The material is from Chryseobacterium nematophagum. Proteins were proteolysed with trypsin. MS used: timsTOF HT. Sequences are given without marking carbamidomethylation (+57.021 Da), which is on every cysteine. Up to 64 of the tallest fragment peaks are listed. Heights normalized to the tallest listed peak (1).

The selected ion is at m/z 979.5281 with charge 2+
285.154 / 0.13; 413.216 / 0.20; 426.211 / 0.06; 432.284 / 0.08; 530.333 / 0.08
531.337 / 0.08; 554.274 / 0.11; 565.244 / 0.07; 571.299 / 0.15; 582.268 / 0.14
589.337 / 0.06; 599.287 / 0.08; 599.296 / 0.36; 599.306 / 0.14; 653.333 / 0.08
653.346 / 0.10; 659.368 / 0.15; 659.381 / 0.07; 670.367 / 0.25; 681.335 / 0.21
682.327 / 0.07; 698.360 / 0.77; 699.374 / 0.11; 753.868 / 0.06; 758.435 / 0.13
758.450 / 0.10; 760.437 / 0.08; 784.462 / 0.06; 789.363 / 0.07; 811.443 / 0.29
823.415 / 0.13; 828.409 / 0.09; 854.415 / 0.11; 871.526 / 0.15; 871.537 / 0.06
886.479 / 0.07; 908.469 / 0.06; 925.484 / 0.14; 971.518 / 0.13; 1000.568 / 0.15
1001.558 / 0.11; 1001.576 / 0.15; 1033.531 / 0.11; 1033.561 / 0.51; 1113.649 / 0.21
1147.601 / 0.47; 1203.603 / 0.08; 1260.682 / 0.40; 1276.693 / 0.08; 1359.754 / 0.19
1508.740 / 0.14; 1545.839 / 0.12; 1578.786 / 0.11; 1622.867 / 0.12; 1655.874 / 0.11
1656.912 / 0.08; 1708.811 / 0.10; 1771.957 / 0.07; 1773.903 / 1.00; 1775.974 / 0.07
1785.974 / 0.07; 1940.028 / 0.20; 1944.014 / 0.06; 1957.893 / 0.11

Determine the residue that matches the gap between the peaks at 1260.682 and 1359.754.
The match is valine (V): gap 99.072, residue mass 99.068.

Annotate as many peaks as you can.
432.284 y_4 | 823.415 y_7 | 1033.561 y_9 | 1147.601 y_10 | 1260.682 y_11 | 1359.754 y_12 | 1545.839 y_13 | 285.154 b_3 | 413.216 b_4 | 599.296 b_5 | 698.360 b_6 | 811.443 b_7 | 925.484 b_8 | 1655.874 y_14-18 | 582.268 b_5-17 | 681.335 b_6-17 | 908.469 b_8-17 | 1508.740 b_13-18 | 571.299 a_5 | 670.367 a_6

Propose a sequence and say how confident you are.
NGIQWVINPLDEFALTK, near certain, 99%
Likely interfering peptide: IVVFMNKVDMVDDAELLELVELELR/3 at m/z 978.19, with 530.333 y_4 | 871.526 y_7 | 1000.568 y_8 | 1113.649 y_9